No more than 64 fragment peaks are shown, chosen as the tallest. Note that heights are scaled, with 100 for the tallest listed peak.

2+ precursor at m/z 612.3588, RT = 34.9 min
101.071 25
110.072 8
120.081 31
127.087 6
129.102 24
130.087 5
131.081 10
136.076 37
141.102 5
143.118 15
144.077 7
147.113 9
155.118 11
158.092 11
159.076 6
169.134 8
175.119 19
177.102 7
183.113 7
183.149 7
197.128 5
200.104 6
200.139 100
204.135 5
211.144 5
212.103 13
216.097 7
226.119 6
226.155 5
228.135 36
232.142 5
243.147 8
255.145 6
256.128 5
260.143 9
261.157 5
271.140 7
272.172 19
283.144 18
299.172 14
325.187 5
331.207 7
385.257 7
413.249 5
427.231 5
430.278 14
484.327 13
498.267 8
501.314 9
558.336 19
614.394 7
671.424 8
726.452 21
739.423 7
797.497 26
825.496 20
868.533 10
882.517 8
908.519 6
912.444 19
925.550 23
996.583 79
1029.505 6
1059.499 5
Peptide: (+57.02)-AVAQALEVIPR, 0.70; alternatively none of these, 0.30
Fragment annotation:
101.071  a1
158.092  y1-NH3
175.119  y1
183.149  IP-CO internal
200.104  AQ internal
200.139  a2
211.144  IP internal
228.135  b2
255.145  y2-NH3
271.140  AQA internal
272.172  y2
299.172  b3
385.257  y3
427.231  b4
484.327  y4
498.267  b5
726.452  y6
797.497  y7
908.519  y8-NH3
925.550  y8
996.583  y9

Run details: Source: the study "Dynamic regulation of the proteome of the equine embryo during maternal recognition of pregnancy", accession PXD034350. The sample analysed here came from Equus caballus. Embryo samples concentrated on 10K Amicon filters, short SDS-PAGE, in-gel reduction, alkylation, LysC and trypsin digestion; nano-LC on a 50 cm C18 EasySpray column coupled to a Q Exactive HF-X, data-dependent acquisition, MaxQuant analysis. The sample: material: embryo (conceptus). Proteolysis: trypsin. The peptide ions were fragmented by HCD.